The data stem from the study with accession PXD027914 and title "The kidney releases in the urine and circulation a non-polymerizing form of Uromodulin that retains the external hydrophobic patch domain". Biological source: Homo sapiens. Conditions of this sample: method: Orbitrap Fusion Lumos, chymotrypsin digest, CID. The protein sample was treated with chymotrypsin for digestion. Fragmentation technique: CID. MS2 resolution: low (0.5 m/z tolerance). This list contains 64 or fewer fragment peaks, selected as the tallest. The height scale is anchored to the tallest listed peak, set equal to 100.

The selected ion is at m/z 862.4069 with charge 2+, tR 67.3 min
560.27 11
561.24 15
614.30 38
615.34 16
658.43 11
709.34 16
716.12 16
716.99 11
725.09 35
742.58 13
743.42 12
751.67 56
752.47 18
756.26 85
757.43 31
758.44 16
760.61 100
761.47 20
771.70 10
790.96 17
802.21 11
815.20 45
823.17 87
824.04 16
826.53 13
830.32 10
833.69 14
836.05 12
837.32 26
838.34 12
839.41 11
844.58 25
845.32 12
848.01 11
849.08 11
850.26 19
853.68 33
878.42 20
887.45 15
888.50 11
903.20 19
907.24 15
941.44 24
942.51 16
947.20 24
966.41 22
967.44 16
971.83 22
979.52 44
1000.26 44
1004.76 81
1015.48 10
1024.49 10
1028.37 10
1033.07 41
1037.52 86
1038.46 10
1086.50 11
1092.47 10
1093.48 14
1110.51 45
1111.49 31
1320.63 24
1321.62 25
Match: AHSDGQLQEGSPIQAW (99%)
Elemental formula: C74H110N22O26
Precursor mass error: +1.8 ppm
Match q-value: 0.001
Observed mass: 1722.799 Da
Peptide ends: one end was not made by the enzyme
Identified fragments:
y5	614.30
y8 +EGS	887.45
y9 +Q	1015.48
b7	709.34
b8 +Q	837.32
b9 +E	966.41
b11 +GS	1110.51
b13 +PI	1320.63
b11-18	1092.47
b11-17	1093.48
parent-18^2+	853.68
y5 isotope	615.34
b8 isotope	838.34
y8 isotope	888.50
b9 isotope	967.44
b11 isotope	1111.49
b13 isotope	1321.62